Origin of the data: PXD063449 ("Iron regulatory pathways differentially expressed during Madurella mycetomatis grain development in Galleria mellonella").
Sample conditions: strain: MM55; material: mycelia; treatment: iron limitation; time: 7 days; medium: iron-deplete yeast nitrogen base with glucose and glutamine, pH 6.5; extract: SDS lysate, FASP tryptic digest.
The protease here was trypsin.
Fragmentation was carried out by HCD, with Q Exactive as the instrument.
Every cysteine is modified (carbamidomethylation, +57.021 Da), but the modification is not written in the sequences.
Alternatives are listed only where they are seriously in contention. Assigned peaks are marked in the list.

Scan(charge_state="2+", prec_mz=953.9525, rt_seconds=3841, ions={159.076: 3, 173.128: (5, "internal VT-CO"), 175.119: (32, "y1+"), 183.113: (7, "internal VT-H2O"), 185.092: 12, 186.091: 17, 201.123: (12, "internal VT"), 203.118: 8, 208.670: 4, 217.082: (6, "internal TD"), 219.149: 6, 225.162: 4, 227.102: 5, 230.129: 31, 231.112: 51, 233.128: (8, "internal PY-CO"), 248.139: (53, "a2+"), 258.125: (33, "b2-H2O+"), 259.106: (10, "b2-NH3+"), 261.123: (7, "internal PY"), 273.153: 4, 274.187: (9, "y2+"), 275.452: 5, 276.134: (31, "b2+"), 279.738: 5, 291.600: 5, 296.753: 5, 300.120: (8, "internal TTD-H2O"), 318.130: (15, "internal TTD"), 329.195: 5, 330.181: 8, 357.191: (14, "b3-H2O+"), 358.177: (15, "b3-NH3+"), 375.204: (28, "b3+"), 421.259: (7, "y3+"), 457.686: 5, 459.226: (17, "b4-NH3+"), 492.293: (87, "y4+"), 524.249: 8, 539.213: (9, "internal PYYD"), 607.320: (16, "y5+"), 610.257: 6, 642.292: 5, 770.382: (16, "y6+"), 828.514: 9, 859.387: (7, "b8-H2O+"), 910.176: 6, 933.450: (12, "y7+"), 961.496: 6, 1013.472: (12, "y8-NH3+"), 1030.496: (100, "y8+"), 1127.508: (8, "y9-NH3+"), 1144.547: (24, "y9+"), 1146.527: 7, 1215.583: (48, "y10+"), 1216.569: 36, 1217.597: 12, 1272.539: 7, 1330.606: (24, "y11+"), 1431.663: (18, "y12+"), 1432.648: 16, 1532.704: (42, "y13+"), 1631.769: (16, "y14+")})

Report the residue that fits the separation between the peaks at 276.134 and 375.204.
That is a gap of 99.070, so it matches valine (V) (residue mass 99.068).

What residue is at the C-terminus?
Arginine (R).

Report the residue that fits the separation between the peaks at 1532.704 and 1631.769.
The interval measures 99.065 and matches valine (V), residue mass 99.068.

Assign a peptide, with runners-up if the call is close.
* QFVTTDANPYYDAFVR, probability 99%

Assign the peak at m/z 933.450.
m/z 933.450 is assigned as y7+, that is, the last 7 residues (YYDAFVR), charge 1+.

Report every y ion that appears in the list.
y1, y2, y3, y4, y5, y6, y7, y8, y9, y10, y11, y12, y13 and y14.